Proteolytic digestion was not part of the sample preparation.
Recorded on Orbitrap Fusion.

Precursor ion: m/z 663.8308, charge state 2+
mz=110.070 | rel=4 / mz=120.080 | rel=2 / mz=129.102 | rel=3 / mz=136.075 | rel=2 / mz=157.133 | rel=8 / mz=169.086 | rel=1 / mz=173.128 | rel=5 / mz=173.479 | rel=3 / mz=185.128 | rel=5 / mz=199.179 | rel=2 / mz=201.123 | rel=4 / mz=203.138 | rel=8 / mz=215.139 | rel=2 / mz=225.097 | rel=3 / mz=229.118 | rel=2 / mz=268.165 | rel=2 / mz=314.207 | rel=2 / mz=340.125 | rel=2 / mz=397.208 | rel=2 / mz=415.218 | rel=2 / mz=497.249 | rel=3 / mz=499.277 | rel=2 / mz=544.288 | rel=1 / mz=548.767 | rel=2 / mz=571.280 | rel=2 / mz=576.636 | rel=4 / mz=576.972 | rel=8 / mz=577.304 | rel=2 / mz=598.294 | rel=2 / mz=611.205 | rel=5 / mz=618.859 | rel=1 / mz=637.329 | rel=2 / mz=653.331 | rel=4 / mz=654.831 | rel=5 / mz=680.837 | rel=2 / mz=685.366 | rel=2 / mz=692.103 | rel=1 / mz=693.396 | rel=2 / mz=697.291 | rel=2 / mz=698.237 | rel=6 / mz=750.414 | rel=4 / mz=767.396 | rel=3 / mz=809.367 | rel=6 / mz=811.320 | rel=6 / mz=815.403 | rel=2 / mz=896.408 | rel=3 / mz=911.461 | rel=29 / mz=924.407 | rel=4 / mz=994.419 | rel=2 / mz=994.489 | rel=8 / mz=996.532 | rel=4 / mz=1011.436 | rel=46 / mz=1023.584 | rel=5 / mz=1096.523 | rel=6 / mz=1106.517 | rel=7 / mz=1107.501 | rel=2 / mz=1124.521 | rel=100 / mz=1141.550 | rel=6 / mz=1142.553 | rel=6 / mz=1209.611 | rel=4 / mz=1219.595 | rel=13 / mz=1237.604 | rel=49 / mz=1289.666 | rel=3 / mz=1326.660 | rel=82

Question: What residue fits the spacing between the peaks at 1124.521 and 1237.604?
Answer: Taking the difference yields 113.083, in agreement with leucine or isoleucine (L/I), residue mass 113.084.

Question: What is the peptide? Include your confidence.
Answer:
- SLISHDNEDLLA (confident)

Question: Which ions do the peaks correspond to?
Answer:
203.138,y(2)
201.123,b(2)
314.207,b(3)
653.331,b(6)
896.408,b(8)
1011.436,b(9)
1124.521,b(10)
1237.604,b(11)
1106.517,b(10)-H2O
1107.501,b(10)-NH3
1219.595,b(11)-H2O
173.128,a(2)
1096.523,a(10)
1209.611,a(11)
1326.660,p
225.097,internal SH
229.118,internal DL
340.125,internal SHD
110.070,imm(H)
Probably co-isolated: ALTEPEARYYL [z=2] - b(2) 185.128, b(4) 415.218, y(5) 685.366, y(7) 911.461, y(9) 1141.550